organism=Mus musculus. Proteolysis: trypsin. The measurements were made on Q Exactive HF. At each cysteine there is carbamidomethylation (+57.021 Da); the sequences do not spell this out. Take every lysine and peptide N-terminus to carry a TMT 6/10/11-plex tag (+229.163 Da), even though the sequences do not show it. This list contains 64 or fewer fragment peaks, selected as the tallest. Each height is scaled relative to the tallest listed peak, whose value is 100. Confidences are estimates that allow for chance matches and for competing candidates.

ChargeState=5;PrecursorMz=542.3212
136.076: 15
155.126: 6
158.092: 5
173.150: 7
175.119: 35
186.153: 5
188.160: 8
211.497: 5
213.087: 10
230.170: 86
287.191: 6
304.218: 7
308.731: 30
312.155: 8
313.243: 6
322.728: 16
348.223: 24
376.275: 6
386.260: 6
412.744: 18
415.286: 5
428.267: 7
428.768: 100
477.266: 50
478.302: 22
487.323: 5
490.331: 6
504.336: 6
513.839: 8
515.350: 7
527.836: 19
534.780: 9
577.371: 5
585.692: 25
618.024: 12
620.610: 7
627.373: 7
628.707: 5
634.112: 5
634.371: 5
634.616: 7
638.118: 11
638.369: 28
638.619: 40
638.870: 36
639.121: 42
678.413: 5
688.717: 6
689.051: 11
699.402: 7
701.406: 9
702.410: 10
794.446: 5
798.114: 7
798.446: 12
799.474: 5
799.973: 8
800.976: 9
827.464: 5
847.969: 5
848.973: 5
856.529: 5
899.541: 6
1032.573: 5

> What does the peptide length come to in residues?
Length: 15 residues.

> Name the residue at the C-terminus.
R (arginine).

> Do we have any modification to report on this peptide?
Nope.

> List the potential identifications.
GKPDVVVKEDEEYKR (99%)

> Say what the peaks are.
mz,ion
136.076,immonium Y
158.092,y_1-NH3
175.119,y_1
213.087,int(PD)
230.170,tag ion
287.191,b_1
312.155,int(PDV)
322.728,b_2²⁺
348.223,y_3²⁺
412.744,y_4²⁺
428.768,b_4²⁺
477.266,y_5²⁺
478.302,b_5²⁺
504.336,b_8³⁺
515.350,y_2-NH3
527.836,b_6²⁺
534.780,y_6²⁺
577.371,b_7²⁺
585.692,b_10³⁺
618.024,y_11³⁺
628.707,b_11³⁺
678.413,y_3-NH3
688.717,y_13³⁺
689.051,y_13³⁺ iso1
701.406,int(VKED)
827.464,y_9²⁺
856.529,b_4
1032.573,y_13²⁺

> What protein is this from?
Acetyl-CoA acetyltransferase, mitochondrial (Acat1, Q8QZT1), residues 241 to 255.

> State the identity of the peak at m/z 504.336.
The m/z 504.336 peak is b_8³⁺, meaning the first 8 residues (GKPDVVVK), charge 3+.

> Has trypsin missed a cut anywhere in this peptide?
Missed cleavage count: 2; located after K8 and K14.